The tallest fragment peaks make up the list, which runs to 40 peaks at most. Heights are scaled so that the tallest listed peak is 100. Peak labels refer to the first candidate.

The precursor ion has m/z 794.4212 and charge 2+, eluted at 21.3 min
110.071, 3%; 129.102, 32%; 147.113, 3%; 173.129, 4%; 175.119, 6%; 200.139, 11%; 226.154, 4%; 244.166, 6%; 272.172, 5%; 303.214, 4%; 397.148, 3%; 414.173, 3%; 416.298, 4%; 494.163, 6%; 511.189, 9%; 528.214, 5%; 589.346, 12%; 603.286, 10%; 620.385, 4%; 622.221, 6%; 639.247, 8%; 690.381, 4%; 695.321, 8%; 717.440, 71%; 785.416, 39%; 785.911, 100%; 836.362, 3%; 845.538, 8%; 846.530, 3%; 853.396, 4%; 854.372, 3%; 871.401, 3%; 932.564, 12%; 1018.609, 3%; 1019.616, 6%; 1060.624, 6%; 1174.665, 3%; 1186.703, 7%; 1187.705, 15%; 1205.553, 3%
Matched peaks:
y1-H2O: 129.102
y1: 147.113
int. KP: 226.154
y2: 303.214
b4-NH3: 397.148
b4: 414.173
y3: 416.298
b5-NH3: 511.189
b5: 528.214
y5: 620.385
b6-NH3: 639.247
y6: 717.440
precursor-H2O^2: 785.416
precursor-NH3^2: 785.911
y7: 845.538
b8-H2O: 853.396
b8-NH3: 854.372
b8: 871.401
y8: 932.564
y9: 1060.624
y10: 1174.665
Proposed peptides:
1. QGNNNQSKPGFLRK: confident, 99%
Formula: C67H110N24O21
Calculated monoisotopic mass: 1586.8277 Da
Mass error: +0.1 ppm
Explained intensity: 73%
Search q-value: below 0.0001
Protein's organism: Mus musculus
Observed mass: 1586.828 Da
Residues whose order the peaks leave open: Q1-N4, G10-F11

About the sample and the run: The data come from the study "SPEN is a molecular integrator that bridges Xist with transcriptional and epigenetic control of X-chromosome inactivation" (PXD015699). Biological source: Mus musculus. Sample details: material: nuclear extract; extract: GFP-trap immunoprecipitate. Protease for the digest: trypsin. These are HCD spectra acquired on Q Exactive HF-X.